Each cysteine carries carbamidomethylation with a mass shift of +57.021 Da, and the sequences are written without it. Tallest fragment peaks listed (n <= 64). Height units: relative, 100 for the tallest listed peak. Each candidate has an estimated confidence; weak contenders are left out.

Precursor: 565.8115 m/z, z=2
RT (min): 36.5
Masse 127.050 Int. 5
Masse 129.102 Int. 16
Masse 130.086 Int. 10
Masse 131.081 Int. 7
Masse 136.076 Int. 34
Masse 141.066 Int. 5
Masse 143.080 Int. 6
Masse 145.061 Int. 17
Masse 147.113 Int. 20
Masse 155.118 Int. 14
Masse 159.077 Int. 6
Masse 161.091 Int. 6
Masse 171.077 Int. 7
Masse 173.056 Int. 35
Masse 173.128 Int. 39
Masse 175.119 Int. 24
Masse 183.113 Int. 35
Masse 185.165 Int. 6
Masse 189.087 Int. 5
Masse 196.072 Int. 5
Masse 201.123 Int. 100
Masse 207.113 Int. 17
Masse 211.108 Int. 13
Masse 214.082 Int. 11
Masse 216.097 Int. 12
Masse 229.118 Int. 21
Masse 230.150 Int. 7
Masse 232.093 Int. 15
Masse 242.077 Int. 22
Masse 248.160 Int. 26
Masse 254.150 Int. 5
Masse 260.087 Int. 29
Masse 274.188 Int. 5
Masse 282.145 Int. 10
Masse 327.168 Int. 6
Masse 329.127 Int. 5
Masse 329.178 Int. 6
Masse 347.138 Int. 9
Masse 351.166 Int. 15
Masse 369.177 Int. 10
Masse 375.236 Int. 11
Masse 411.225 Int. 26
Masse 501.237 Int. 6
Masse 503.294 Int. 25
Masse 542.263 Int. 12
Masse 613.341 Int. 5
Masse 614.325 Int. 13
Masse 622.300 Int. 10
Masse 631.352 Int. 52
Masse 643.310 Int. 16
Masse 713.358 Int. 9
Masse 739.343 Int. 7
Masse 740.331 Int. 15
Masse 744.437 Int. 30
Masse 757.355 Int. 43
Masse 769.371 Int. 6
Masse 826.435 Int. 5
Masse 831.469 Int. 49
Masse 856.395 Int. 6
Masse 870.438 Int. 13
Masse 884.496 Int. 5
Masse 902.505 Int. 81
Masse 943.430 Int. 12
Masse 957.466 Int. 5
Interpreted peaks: internal-AS-CO = 131.08, internal-AS-H2O = 141.07, internal-AS = 159.08, y1 = 175.12, a2 = 201.12, b2-H2O = 211.11, b2 = 229.12, y2 = 274.19, b3-H2O = 282.15, b4-H2O = 369.18, y3 = 375.24, y4 = 503.29, y5-H2O = 613.34, y5-NH3 = 614.33, y5 = 631.35, y6 = 744.44, y7 = 831.47, y8-H2O = 884.50, y8 = 902.51
Possible sequences: {"EVASLQQTVR": 0.99}
Mods: none; Theoretical neutral mass: 1129.6091 Da; Precursor error: -0.6 ppm; Intensity explained: 43%; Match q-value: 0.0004; From protein: Surface antigen domain-containing protein (Rmet_4756, Q1LE08); Protein positions: 47-56
Likely also present: DGSINTMYTK, charge 2, m/z 565.26; its peaks: y1 = 147.11, b2 = 173.06, y2 = 248.16, b3 = 260.09, y3 = 411.23, y4 = 542.26, y5 = 643.31, y6 = 757.36, y7 = 870.44, y8 = 957.47

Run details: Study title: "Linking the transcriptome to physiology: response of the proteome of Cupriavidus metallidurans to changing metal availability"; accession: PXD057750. The sample was obtained from Cupriavidus metallidurans CH34. Experimental condition: medium: Tris-buffered mineral salt medium with sodium gluconate. Proteins were subjected to digestion with trypsin. Instrument used: Orbitrap Exploris 480. Fragmentation used: HCD.